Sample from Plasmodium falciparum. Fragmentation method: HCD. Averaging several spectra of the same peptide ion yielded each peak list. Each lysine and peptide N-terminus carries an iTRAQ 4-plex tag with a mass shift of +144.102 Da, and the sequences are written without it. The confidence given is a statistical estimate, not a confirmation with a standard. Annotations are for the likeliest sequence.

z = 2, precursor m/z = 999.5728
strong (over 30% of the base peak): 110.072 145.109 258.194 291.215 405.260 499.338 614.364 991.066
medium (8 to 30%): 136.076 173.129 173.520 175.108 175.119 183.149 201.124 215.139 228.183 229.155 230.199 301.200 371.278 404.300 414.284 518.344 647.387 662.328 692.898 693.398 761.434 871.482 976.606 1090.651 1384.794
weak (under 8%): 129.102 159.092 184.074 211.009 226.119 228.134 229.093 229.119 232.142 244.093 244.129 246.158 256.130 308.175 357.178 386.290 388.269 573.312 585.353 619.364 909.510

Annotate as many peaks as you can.
614.364: b4
145.109: whole tag
291.215: y1
258.194: b1
991.066: precursor-17^2
499.338: b3
405.260: y2
371.278: b2
230.199: a1
518.344: y3
976.606: y6
761.434: b5
1090.651: y7
1384.794: y9
693.398: y9^2 isotope
692.898: y9^2
647.387: y4
619.364: y8^2
244.093: int. QD
573.312: int. NGKE
357.178: int. LQD
228.134: int. LN

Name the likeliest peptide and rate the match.
#1 LLQDFFNGKELNK [secure]

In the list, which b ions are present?
b1, b2, b3, b4 and b5.

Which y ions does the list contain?
y1, y2, y3, y4, y6, y7, y8 and y9.

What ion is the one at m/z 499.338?
m/z 499.338 is labelled b3, which refers to the first 3 residues (LLQ), charge 1+.